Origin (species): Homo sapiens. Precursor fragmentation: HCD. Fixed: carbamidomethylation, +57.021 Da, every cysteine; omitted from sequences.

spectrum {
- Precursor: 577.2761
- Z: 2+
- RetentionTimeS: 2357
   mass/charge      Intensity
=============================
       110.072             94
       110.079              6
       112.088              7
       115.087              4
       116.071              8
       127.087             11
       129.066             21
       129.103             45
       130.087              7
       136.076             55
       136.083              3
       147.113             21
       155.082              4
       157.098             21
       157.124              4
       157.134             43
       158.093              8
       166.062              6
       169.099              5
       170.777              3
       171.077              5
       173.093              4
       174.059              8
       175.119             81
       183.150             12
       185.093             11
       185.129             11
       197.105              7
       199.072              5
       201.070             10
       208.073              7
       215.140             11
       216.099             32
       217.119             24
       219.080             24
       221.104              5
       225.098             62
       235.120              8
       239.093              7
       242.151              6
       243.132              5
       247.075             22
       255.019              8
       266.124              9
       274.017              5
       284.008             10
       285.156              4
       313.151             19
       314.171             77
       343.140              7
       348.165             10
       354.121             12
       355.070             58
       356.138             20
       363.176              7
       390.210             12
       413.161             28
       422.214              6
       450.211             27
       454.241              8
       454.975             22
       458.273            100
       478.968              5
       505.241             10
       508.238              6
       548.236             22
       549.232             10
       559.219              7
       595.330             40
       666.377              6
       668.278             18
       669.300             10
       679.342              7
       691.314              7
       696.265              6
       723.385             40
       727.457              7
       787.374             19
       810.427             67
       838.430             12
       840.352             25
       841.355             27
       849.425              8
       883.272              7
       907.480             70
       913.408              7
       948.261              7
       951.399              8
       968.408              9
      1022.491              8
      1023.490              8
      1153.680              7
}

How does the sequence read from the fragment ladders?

From precursor m/z 577.2761 and charge 2+, the neutral mass comes to 1152.538 Da.

y ladder, starting at 19.018 for water plus a proton, read from the C-terminus:
y1 175.119: +156.101 = R
y ion 458.273: +283.154 = residues left unassigned
y ion 595.330: +137.057 = H
y ion 666.377: +71.047 = A
y ion 723.385: +57.008 = G
y ion 810.427: +87.042 = S
y ion 907.480: +97.053 = P
y ion 1022.491: +115.011 = D
From the final y ion to the whole peptide (MH+): 131.05 = M

Series: b; read from: N-terminus; start: a proton (1.007):
b2 247.075: +246.068 = a gap that may be D + M (this step gives no order)
b ion 559.219: +312.144 = residues left unassigned
b ion 696.265: +137.046 = H

Putting the steps together: MDPSGAH[gap 283.154]R. This is not a full sequence.

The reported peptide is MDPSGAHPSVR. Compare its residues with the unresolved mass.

283.154 = PSV (calculated 283.153)
Whole peptide: calculated 1152.535 Da, measured 1152.538.

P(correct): 99%
Peak labels:
mz,ion
175.12,y1
458.27,y4
595.33,y5
666.38,y6
723.39,y7
810.43,y8
907.48,y9
454.24,y9^2+
1022.49,y10
247.08,b2
559.22,b6
696.27,b7
158.09,y1-17
219.08,a2
216.10,int(SGA)
266.12,int(GAH)
313.15,int(PSGA)
363.18,int(GAHP)
450.21,int(PSGAH)
110.07,Imm-H
112.09,Imm-R-17
1023.49,y10 M+1